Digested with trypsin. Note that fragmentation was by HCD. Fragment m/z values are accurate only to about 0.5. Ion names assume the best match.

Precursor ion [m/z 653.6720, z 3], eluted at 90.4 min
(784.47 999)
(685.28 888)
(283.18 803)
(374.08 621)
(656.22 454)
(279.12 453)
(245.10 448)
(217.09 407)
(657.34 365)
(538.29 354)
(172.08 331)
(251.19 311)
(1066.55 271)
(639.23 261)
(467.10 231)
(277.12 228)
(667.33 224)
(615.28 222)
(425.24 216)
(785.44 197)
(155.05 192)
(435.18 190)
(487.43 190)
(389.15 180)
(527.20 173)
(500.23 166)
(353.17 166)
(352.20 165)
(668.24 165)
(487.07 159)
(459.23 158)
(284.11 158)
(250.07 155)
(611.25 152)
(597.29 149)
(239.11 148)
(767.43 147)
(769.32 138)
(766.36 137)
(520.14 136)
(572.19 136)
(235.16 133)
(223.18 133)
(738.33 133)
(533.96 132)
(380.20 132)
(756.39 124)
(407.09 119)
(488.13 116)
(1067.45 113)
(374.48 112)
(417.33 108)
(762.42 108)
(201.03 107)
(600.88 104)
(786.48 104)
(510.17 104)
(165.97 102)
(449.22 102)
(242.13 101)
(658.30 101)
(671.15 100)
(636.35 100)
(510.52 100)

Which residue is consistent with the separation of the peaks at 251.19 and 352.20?
The residue matching the gap of 101.01 is threonine (T), residue mass 101.05.

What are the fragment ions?
b7 784.47, b6 685.28, b12(2+) 656.22, y2 279.12, b5 538.29, b2 251.19, b10 1066.55, b4 467.10, b6-H2O 667.33, b7+i 785.44, y3-H2O 389.15, b3 352.20, b7-H2O 766.36, y4 or b5-H2O 520.14, a2 223.18, b10(2+) 533.96, y3 407.09, b10+i 1067.45, b4-H2O 449.22

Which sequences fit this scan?
LHTDAFVPGQPFELQFL
Assignment confidence: secure, 99%
Alternatives: none close

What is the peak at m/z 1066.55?
Peak at m/z 1066.55, assigned b10: the first 10 residues (LHTDAFVPGQ), charge 1+.

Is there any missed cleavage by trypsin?
Count: 0.

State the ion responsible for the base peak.
Identity of m/z 784.47: b7 - the first 7 residues (LHTDAFV), charge 1+.

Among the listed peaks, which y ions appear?
y2 and y3.